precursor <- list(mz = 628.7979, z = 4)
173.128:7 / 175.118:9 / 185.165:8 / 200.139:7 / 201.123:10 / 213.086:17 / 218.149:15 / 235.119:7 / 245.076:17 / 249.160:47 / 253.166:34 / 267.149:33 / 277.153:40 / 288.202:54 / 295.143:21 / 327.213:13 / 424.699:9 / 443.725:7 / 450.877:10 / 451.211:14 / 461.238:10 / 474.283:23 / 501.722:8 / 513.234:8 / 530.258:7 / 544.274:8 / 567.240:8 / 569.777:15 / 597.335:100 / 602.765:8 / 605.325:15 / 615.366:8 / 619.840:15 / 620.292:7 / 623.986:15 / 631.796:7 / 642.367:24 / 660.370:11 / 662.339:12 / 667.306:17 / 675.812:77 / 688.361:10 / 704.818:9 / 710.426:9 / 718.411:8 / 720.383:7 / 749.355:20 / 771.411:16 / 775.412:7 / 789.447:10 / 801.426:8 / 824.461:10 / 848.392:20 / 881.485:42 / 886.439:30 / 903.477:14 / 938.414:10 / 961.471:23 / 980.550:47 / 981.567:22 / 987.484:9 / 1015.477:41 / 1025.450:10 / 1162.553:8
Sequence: (cam)-LRFPAEDEFPDLSSHNNHMAK, 60%; or something unlisted, 40%
Peak annotations: y2-H2O 200.139, y2-NH3 201.123, y2 218.149, y4-NH3++ 235.119, b2 327.213, b7++ 443.725, y12+++ 450.877, y12+++ iso1 451.211, b3 474.283, y9++ 513.234, y10++ 569.777, b5 642.367, y12-NH3++ 667.306, y12++ 675.812, y13++ 749.355, b6 771.411, b7 886.439, y8 938.414, a8 987.484, b8 1015.477, y9 1025.450, b9 1162.553

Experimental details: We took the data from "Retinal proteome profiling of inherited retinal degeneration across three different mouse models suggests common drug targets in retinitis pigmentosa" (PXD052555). The sample was sourced from Mus musculus. The sample: material: retina; genotype: wild type; health: healthy; time: postnatal day 38; setting: dark rearing to postnatal day 28, then cyclic light rearing for 9 days; sex: female. For digestion, trypsin was used. The peptide ions were fragmented by HCD; the mass spectrometer was Q Exactive.